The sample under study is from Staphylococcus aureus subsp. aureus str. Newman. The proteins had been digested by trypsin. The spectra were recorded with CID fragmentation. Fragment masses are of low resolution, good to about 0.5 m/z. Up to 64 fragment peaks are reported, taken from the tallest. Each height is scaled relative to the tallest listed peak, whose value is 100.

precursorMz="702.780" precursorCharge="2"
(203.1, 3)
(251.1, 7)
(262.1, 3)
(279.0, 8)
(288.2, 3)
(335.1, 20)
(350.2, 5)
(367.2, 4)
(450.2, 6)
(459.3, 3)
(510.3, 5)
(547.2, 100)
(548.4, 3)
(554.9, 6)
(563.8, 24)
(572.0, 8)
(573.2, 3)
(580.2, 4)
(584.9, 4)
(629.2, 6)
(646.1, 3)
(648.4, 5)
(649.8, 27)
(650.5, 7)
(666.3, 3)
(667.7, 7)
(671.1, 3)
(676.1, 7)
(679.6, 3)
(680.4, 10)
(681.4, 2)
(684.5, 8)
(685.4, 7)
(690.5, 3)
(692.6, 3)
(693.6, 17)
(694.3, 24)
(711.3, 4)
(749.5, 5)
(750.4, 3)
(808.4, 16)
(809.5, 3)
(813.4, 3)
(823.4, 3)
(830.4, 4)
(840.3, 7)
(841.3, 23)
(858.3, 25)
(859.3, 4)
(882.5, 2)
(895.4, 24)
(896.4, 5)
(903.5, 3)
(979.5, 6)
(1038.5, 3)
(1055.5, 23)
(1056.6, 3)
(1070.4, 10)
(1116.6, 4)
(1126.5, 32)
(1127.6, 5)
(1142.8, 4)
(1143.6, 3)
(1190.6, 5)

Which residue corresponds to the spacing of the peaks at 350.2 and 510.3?
Subtraction gives 160.1, which matches the residue mass of cysteine (C) with carbamidomethylation (160.0).

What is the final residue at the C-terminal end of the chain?
R, that is, arginine.

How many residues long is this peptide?
It has 11 residues.

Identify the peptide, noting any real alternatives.
FMAC(cam)SNFPDC(cam)R
ID confidence: 99%

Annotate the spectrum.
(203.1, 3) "?"
(251.1, 7) "a2"
(262.1, 3) "?"
(279.0, 8) "?"
(288.2, 3) "?"
(335.1, 20) "y2"
(350.2, 5) "b3"
(367.2, 4) "?"
(450.2, 6) "y3"
(459.3, 3) "?"
(510.3, 5) "b4"
(547.2, 100) "y4"
(548.4, 3) "y4 iso1"
(554.9, 6) "?"
(563.8, 24) "y9^2+"
(572.0, 8) "?"
(573.2, 3) "?"
(580.2, 4) "?"
(584.9, 4) "?"
(629.2, 6) "y10^2+"
(646.1, 3) "?"
(648.4, 5) "?"
(649.8, 27) "?"
(650.5, 7) "?"
(666.3, 3) "?"
(667.7, 7) "?"
(671.1, 3) "?"
(676.1, 7) "?"
(679.6, 3) "?"
(680.4, 10) "?"
(681.4, 2) "?"
(684.5, 8) "?"
(685.4, 7) "?"
(690.5, 3) "?"
(692.6, 3) "?"
(693.6, 17) "precursor-18^2+"
(694.3, 24) "y5"
(711.3, 4) "b6"
(749.5, 5) "?"
(750.4, 3) "?"
(808.4, 16) "y6"
(809.5, 3) "y6 iso1"
(813.4, 3) "?"
(823.4, 3) "?"
(830.4, 4) "?"
(840.3, 7) "b7-18"
(841.3, 23) "b7-17"
(858.3, 25) "b7"
(859.3, 4) "b7 iso1"
(882.5, 2) "?"
(895.4, 24) "y7"
(896.4, 5) "y7 iso1"
(903.5, 3) "?"
(979.5, 6) "?"
(1038.5, 3) "?"
(1055.5, 23) "y8"
(1056.6, 3) "y8 iso1"
(1070.4, 10) "b9"
(1116.6, 4) "?"
(1126.5, 32) "y9"
(1127.6, 5) "y9 iso1"
(1142.8, 4) "?"
(1143.6, 3) "?"
(1190.6, 5) "?"

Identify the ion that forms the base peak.
Ion: y4. m/z: 547.2. Corresponds to the last 4 residues (PDCR), charge 1+.

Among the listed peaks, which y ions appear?
y2, y3, y4, y5, y6, y7, y8, y9 and y10.

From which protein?
DNA topoisomerase 1 (topA, Q06AK7), residues 594 to 604 (not unique: other genes encoding it, 4).

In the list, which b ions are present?
b3, b4, b6, b7 and b9.